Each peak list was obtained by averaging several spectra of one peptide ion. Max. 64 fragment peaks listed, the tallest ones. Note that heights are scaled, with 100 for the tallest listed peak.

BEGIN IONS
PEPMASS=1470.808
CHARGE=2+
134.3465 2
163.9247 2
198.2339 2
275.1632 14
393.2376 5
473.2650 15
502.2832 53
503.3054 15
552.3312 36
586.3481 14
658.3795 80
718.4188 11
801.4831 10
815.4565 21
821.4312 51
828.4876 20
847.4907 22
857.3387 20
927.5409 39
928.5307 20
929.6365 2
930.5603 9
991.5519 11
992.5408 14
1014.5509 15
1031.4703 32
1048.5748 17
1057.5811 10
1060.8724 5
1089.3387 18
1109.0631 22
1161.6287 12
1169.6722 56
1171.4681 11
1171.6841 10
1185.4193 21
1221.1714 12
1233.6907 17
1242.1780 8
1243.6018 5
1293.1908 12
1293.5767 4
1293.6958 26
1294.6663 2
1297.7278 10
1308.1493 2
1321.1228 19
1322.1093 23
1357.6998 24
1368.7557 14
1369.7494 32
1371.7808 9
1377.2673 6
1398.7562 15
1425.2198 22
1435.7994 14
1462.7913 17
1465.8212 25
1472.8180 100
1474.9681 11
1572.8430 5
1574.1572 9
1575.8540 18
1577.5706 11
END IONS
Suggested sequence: LLEPVYLVEIQAPENALGGIYGVLNQK (prob. 0.99)
Modified residues: none
Bond coverage: 16 of 26
Order not fixed by the main ion series: P4-V5, Y6-L7, E9-I10, E14-A16, G19-I20, G22-V23, L24-N25, Q26-K27
Peak assignments: y6 (658.3795), b10 (1169.6722), y4 (502.2832), y7 (821.4312), b8 (927.5409), b5 (552.3312), y24^2+i (1293.6958), b13 (1465.8212), y25^2 (1357.6998), b7 (828.4876), b8+i (928.5307), y10 (1048.5748), int(PVYL) (473.2650), b12 (1368.7557), y9+i (992.5408), y2 (275.1632), y11 (1161.6287), y24^2 (1293.1908), y9 (991.5519), b11 (1297.7278), y15 (1572.8430)

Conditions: This one is from Zea mays. Spectra were acquired by CID fragmentation.